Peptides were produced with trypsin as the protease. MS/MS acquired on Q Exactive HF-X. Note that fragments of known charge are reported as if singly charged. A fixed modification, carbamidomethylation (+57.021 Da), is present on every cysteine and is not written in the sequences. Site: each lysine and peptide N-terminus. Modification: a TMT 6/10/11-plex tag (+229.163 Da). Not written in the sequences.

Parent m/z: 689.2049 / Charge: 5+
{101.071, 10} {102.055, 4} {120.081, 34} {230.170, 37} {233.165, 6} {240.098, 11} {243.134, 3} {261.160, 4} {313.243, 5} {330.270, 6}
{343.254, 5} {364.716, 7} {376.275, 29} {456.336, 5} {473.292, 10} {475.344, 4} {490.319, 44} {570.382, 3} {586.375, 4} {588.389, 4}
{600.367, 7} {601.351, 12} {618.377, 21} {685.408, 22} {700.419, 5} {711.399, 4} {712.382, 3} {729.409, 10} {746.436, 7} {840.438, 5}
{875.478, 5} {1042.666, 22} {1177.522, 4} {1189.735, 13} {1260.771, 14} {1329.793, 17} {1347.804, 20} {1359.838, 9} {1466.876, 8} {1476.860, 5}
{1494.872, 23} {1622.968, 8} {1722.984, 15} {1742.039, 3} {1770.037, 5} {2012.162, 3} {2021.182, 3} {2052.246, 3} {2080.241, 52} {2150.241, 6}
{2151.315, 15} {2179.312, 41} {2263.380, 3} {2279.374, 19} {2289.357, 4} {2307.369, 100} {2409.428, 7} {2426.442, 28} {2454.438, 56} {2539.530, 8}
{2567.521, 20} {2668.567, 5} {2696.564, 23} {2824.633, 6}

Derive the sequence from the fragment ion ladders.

For the precursor at m/z 689.2049 in charge state 5+, the neutral mass is 3440.988 Da.

Reading the y ions from the C-terminus, with water plus a proton (19.018) as the start:
y1 376.275: +357.257 = K(+229.16)
y2 490.319: +114.044 = N
y3 618.377: +128.058 = Q
y4 746.436: +128.059 = Q
y5 875.478: +129.042 = E
Gap from the last y ion to MH+: 2566.52 = a gap (residues unknown)

Start at 1.007 (a proton) and follow the b series from the N-terminus:
b1 343.254: +342.247 = L/I with the terminal +229.16
b2 456.336: +113.082 = L/I
b3 570.382: +114.046 = N
b4 685.408: +115.026 = maybe D
b5 1042.666: +357.258 = K(+229.16)
b6 1189.735: +147.069 = F
b7 1260.771: +71.036 = A
b8 1347.804: +87.033 = S
b9 1494.872: +147.068 = F
b11 1722.984: +228.112 = possibly D + L/I, or E + V, or M + P (order not shown)
b12 2080.241: +357.257 = K(+229.16)
b13 2179.312: +99.071 = V
b14 2307.369: +128.057 = Q
b15 2454.438: +147.069 = F
b16 2567.521: +113.083 = L/I
b17 2696.564: +129.043 = E
b18 2824.633: +128.069 = Q
Whole peptide (MH+, less water) minus the last b ion: 599.35 = a gap (residues unknown)

Together the steps give LLN[gap 115.026]KFASF[gap 228.112]KVQFLEQQNK, with each open stretch written as its mass. Read L as L or I.

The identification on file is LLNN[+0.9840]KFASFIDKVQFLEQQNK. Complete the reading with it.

N[+0.9840] weighs 115.027, for the gap of 115.026.
ID weighs 228.111, for the gap of 228.112.
Whole peptide: calculated 3440.984 Da, measured 3440.988.

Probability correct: 95%
Marked peaks: 101.07: imm(Q), 102.06: imm(E), 120.08: imm(F), 230.17: tag ion, 233.17: FI-CO internal, 243.13: LE internal, 261.16: FI internal, 343.25: b1, 376.28: y1, 456.34: b2, 473.29: y2-NH3, 490.32: y2, 570.38: b3, 586.38: IDK internal, 600.37: y3-H2O, 601.35: y3-NH3, 618.38: y3, 685.41: b4, 700.42: LNN[+0.9840]K internal, 729.41: y4-NH3, 746.44: y4, 875.48: y5, 1042.67: b5, 1189.74: b6, 1260.77: b7, 1329.79: b8-H2O, 1347.80: b8, 1466.88: a9, 1494.87: b9, 1722.98: b11, 2052.25: a12, 2080.24: b12, 2151.32: a13, 2179.31: b13, 2279.37: a14, 2289.36: b14-H2O, 2307.37: b14, 2426.44: a15, 2454.44: b15, 2539.53: a16, 2567.52: b16, 2668.57: a17, 2696.56: b17, 2824.63: b18